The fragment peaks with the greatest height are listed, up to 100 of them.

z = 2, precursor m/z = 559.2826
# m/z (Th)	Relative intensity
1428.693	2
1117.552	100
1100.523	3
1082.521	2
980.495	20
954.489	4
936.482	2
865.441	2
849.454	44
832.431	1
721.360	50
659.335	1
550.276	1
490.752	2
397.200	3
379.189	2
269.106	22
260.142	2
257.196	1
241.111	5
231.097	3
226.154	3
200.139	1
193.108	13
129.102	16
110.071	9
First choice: HMKPQSRAY
Estimated probability: 99%
Mods: none; Theoretical neutral mass: 1116.5498 Da; From protein: POC1 centriolar protein homolog A (POC1A, Q8NBT0); Position in protein: 47-55
Marked peaks: 110.071 immonium H | 226.154 internal KP | 241.111 a2 | 260.142 internal MK | 269.106 b2 | 379.189 b3-H2O | 397.200 b3 | 490.752 y8++ | 550.276 parent-H2O++ | 721.360 y6 | 832.431 y7-NH3 | 849.454 y7 | 865.441 b7 | 936.482 b8 | 980.495 y8 | 1117.552 parent

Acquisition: Sample conditions: organism: Homo sapiens infected with Mycobacterium bovis BCG; strain: THP-1; material: macrophage-like cells (PMA-differentiated); treatment: infection with BCG-GFP; extract: HLA class I-bound peptides (W6/32 immunoprecipitation); fraction: pooled odd HPLC fractions. No protease digestion was performed before the peptides were measured. MS/MS acquired on Orbitrap Fusion Lumos.